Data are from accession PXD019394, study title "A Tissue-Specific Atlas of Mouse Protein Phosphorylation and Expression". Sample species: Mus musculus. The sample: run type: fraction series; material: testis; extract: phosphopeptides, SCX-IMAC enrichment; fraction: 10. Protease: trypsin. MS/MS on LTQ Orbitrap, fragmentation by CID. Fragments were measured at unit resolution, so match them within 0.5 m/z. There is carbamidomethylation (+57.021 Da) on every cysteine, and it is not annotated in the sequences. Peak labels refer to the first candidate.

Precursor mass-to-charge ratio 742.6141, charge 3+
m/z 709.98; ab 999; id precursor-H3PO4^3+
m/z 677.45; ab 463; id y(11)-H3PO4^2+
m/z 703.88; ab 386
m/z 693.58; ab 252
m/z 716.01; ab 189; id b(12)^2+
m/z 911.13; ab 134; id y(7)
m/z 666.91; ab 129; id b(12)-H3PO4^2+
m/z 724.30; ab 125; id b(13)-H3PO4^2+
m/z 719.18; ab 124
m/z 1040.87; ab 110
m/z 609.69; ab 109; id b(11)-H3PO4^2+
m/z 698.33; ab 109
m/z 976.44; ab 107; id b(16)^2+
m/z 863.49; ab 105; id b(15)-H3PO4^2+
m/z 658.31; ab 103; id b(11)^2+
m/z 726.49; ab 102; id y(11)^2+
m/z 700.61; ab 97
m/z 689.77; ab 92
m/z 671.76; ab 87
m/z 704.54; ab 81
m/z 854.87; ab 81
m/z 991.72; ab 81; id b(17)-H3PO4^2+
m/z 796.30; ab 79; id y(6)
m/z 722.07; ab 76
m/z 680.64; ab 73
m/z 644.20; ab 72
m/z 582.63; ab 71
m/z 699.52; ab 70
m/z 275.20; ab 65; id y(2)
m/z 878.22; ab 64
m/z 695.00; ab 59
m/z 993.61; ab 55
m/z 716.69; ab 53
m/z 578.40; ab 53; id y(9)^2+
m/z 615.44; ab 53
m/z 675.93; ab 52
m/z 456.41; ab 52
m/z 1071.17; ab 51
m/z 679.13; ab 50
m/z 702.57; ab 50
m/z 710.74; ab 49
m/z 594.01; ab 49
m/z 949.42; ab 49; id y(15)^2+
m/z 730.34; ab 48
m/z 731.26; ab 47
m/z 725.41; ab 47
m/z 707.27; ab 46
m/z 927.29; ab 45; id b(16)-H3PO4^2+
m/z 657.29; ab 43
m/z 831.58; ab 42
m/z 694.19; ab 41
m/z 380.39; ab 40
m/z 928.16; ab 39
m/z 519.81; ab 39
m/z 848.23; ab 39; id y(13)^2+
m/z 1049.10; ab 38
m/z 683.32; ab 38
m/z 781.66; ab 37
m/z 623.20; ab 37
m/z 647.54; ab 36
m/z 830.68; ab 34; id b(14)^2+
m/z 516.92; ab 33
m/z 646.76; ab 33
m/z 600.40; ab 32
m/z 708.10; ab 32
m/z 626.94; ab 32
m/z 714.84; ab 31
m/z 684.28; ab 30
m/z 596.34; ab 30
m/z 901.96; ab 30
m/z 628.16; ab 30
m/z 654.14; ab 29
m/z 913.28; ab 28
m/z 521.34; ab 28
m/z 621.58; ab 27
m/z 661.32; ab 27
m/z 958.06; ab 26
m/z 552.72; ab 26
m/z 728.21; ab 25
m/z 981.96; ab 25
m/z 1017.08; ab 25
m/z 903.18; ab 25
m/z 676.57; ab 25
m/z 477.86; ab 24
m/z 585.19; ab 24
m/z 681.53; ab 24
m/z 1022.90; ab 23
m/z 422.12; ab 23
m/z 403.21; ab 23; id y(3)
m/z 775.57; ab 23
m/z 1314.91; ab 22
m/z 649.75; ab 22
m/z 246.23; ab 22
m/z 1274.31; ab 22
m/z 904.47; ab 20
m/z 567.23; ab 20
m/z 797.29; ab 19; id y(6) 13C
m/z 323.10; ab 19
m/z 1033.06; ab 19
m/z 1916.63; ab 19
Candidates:
- KSLDSDES(ph)EDEDDDYQQK, probability 75%
- KSLDS(ph)DESEDEDDDYQQK, probability 15%
- KS(ph)LDSDESEDEDDDYQQK, probability 10%
These differ only in where the modification sits.
Source protein: 28 kDa heat- and acid-stable phosphoprotein (Pdap1, Q3UHX2); Protein positions: 56-73; Organism: Mus musculus